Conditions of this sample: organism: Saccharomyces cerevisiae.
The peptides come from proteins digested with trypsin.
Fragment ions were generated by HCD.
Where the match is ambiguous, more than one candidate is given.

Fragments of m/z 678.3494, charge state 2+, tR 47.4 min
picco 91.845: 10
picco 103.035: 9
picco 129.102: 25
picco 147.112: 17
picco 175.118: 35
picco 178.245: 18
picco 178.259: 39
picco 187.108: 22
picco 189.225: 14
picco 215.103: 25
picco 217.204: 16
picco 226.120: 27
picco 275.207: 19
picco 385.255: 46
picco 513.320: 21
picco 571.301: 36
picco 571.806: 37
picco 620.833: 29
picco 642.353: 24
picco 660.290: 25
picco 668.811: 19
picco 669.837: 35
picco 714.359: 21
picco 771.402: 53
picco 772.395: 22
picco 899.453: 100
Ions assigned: y1 = 175.118, y3 = 385.255, y4 = 513.320, y5 = 642.353, y6 = 771.402, y7 = 899.453, y9^2 = 571.301, y10^2 = 620.833, b2 = 215.103, a2 = 187.108, precursor-17^2 = 669.837, internal QP = 226.120, y9^2 isotope = 571.806
Match: DVNKQEEQPLR (0.99)
Intensity explained: 66% | Cleavages seen: 8 of 10 | Order taken from the database: N3-K4, P9-L10